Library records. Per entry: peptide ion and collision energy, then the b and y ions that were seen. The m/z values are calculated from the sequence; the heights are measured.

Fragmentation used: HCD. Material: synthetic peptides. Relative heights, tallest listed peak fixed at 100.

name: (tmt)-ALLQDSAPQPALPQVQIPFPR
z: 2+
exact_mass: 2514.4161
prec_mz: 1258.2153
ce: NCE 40
peak_list:
  175.119: 6  # y1
  272.172: 13  # y2
  301.207: 89  # b1
  414.291: 100  # b2
  419.240: 2  # y3
  516.293: 47  # y4
  527.375: 56  # b3
  629.377: 9  # y5
  655.434: 29  # b4
  757.436: 8  # y6
  770.461: 93  # b5
  856.504: 9  # y7
  857.493: 57  # b6
  928.530: 42  # b7
  984.562: 3  # y8
  1025.583: 3  # b8
  1081.615: 48  # y9
  1153.641: 15  # b9
  1194.699: 9  # y10
  1250.694: 1  # b10
  1265.736: 5  # y11
  1321.731: 5  # b11
  1362.789: 36  # y12
  1434.815: 4  # b12
  1490.848: 4  # y13
  1587.901: 51  # y14
  1658.938: 9  # y15
  1659.927: 9  # b14
  1745.970: 19  # y16
  1860.997: 5  # y17
  1989.055: 3  # y18

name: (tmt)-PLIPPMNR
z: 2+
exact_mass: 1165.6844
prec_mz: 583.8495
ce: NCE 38
peak_list:
  175.119: 45  # y1
  289.162: 2  # y2
  327.223: 2  # b1
  440.307: 76  # b2
  517.255: 7  # y4
  553.391: 100  # b3
  614.308: 84  # y5
  727.392: 12  # y6
  840.476: 8  # y7
  878.537: 2  # b6

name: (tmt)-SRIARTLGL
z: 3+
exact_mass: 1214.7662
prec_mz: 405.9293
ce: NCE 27
peak_list:
  132.102: 82  # y1
  189.123: 96  # y2
  237.155: 100  # b2^2
  317.202: 21  # b1
  372.242: 4  # y7^2
  407.266: 11  # b5^2
  542.843: 7  # b8^2
  559.356: 21  # y5
  630.393: 29  # y6
  743.477: 29  # y7

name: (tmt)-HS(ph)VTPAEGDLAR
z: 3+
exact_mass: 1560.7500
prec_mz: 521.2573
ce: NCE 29
peak_list:
  175.119: 5  # y1
  246.156: 2  # y2
  267.617: 3  # b2^2
  317.152: 4  # b3^2
  359.240: 11  # y3
  367.229: 8  # b1
  367.675: 6  # b4^2
  414.714: 100  # y8^2
  416.202: 3  # b5^2
  451.720: 5  # b6^2
  465.238: 11  # y9^2
  474.267: 5  # y4
  516.242: 2  # b7^2
  531.289: 27  # y5
  534.227: 3  # b2
  660.331: 35  # y6
  731.368: 27  # y7
  734.344: 6  # b4
  828.421: 54  # y8
  929.469: 1  # y9

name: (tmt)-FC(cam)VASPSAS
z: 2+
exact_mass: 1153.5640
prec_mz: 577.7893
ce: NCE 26
peak_list:
  106.050: 13  # y1
  177.087: 34  # y2
  264.119: 10  # y3
  361.172: 100  # y4
  377.239: 19  # b1
  448.204: 14  # y5
  537.269: 53  # b2

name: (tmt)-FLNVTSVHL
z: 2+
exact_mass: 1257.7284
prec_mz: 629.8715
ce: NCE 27
peak_list:
  132.102: 1  # y1
  269.161: 89  # y2
  368.229: 6  # y3
  377.239: 3  # b1
  455.261: 5  # y4
  556.309: 4  # y5
  564.324: 100  # b8^2
  604.366: 4  # b3
  703.434: 7  # b4
  804.482: 7  # b5
  891.514: 23  # b6
  990.582: 57  # b7

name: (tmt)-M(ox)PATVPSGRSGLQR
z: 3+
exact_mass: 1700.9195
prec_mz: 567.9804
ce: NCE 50
peak_list:
  175.119: 100  # y1
  303.178: 8  # y2
  358.712: 1  # y6^2
  377.206: 42  # b1
  387.222: 6  # y7^2
  416.262: 3  # y3
  473.283: 15  # y4
  479.265: 21  # y9^2
  528.799: 14  # y10^2
  545.295: 9  # b3
  560.315: 30  # y5
  579.323: 5  # y11^2
  614.841: 3  # y12^2
  646.343: 7  # b4
  663.368: 18  # y13^2
  773.438: 1  # y7
  860.470: 2  # y8
  957.522: 16  # y9
  1056.591: 2  # y10
  1228.676: 1  # y12

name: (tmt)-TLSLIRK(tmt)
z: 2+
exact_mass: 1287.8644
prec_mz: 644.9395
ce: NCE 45
peak_list:
  331.218: 63  # b1
  376.276: 100  # y1
  444.302: 45  # b2
  457.305: 5  # b6^2
  479.834: 2  # y6^2
  531.334: 85  # b3
  644.418: 73  # b4
  757.502: 37  # b5
  845.577: 12  # y5
  913.603: 13  # b6
  958.661: 15  # y6

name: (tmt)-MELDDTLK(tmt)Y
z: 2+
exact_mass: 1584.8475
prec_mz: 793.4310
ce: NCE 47
peak_list:
  361.211: 77  # b1
  377.239: 32  # y4^2
  490.253: 100  # b2
  539.339: 32  # y2
  603.337: 18  # b3
  652.423: 13  # y3
  718.364: 51  # b4
  753.471: 11  # y4
  833.391: 100  # b5
  868.498: 5  # y5
  934.439: 15  # b6
  983.525: 5  # y6

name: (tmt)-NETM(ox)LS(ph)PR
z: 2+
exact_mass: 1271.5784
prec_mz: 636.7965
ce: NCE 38
peak_list:
  175.119: 27  # y1
  272.172: 100  # y2
  344.213: 13  # b1
  473.256: 13  # b2
  574.303: 11  # b3
  721.339: 5  # b4
  834.423: 2  # b5

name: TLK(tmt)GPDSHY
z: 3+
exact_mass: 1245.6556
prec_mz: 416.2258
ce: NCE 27
peak_list:
  182.081: 6  # y1
  215.139: 13  # b2
  286.702: 5  # b3^2
  309.630: 9  # y5^2
  319.140: 12  # y2
  338.140: 7  # y6^2
  406.172: 12  # y3
  516.769: 100  # y7^2
  521.199: 8  # y4
  533.298: 2  # b8^2
  572.397: 6  # b3
  573.311: 8  # y8^2
  618.252: 14  # y5
  629.418: 2  # b4
  675.273: 34  # y6

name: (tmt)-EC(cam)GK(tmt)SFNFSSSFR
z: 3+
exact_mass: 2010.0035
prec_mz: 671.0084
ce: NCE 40
peak_list:
  175.119: 100  # y1
  322.187: 7  # y2
  359.213: 26  # b1
  409.219: 5  # y3
  467.265: 13  # b4^2
  496.251: 8  # y4
  510.781: 20  # b5^2
  519.243: 11  # b2
  576.265: 5  # b3
  583.283: 15  # y5
  584.315: 16  # b6^2
  641.337: 53  # b7^2
  714.871: 14  # b8^2
  718.380: 4  # y10^2
  730.352: 13  # y6
  746.891: 7  # y11^2
  758.387: 14  # b9^2
  801.903: 8  # b10^2
  826.906: 13  # y12^2
  844.395: 13  # y7
  845.419: 13  # b11^2
  991.463: 12  # y8
  1078.495: 19  # y9
  1167.623: 5  # b6
  1281.666: 4  # b7

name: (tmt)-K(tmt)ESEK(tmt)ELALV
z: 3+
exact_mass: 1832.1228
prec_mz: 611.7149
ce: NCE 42
peak_list:
  118.086: 19  # y1
  231.170: 58  # y2
  294.218: 27  # b1^2
  358.739: 58  # b2^2
  402.255: 19  # b3^2
  466.776: 46  # b4^2
  559.337: 12  # y8^2
  587.428: 15  # b1
  623.858: 12  # y9^2
  645.405: 19  # b5^2
  709.927: 100  # b6^2
  716.471: 12  # b2
  766.469: 50  # b7^2
  801.987: 23  # b8^2
  803.503: 4  # b3
  901.592: 8  # y6
  932.545: 12  # b4
  1117.667: 8  # y8
  1246.709: 8  # y9